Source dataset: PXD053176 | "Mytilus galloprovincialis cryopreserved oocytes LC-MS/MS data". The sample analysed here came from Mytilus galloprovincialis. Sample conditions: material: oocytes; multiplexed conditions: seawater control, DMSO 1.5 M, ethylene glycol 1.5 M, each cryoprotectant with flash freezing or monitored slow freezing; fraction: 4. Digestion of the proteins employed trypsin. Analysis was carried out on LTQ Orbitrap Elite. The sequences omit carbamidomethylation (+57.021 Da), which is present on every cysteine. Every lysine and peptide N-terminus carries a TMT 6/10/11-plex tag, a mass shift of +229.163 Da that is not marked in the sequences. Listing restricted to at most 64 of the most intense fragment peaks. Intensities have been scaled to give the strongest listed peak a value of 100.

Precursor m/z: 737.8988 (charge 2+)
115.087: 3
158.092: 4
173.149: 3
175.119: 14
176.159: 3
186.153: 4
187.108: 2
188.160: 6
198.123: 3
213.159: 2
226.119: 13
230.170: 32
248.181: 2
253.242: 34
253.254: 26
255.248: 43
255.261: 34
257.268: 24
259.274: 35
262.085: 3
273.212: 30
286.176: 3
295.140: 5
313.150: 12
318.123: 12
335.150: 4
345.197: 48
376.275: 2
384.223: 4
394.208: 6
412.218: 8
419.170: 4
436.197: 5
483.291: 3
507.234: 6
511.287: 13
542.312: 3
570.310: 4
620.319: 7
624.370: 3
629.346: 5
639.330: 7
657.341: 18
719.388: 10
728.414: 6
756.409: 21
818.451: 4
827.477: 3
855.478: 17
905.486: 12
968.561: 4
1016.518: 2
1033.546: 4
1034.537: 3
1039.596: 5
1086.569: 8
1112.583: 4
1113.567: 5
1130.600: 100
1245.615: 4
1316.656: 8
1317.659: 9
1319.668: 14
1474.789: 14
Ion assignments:
* 175.119 = y1 +R
* 335.150 = y2 +C
* 436.197 = y3 +T
* 507.234 = y4 +A
* 620.319 = y5 +I
* 719.388 = y6 +V
* 818.451 = y7 +V
* 905.486 = y8 +S
* 1033.546 = y9 +Q
* 1130.600 = y10 +P
* 345.197 = b1 +D
* 570.310 = b3 +PQ
* 657.341 = b4 +S
* 756.409 = b5 +V
* 855.478 = b6 +V
* 968.561 = b7 +I
* 1039.596 = b8 +A
* 158.092 = y1-NH3
* 318.123 = y2-NH3
* 419.170 = y3-NH3
* 1016.518 = y9-NH3
* 1112.583 = y10-H2O
* 1113.567 = y10-NH3
* 639.330 = b4-H2O
* 542.312 = a3
* 629.346 = a4
* 728.414 = a5
* 827.477 = a6
* 1474.789 = p
* 187.108 = internal SV
* 198.123 = internal PQ-CO
* 213.159 = internal VI
* 226.119 = internal PQ
* 262.085 = internal TC
* 286.176 = internal SVV
* 295.140 = internal PQS-H2O
* 313.150 = internal PQS
* 412.218 = internal PQSV
* 511.287 = internal PQSVV
* 624.370 = internal PQSVVI
* 230.170 = tag ion
Peptide candidates:
* DPQSVVIATCR (99%)
Mods: only the fixed ones
Chemical formula: C59[13C]4H108N17[15N]O20S
Error: +1.2 ppm
Explained intensity: 60%
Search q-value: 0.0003
Source protein: C-factor (MGAL_10B003712, A0A8B6HE75)
Protein positions: 26-36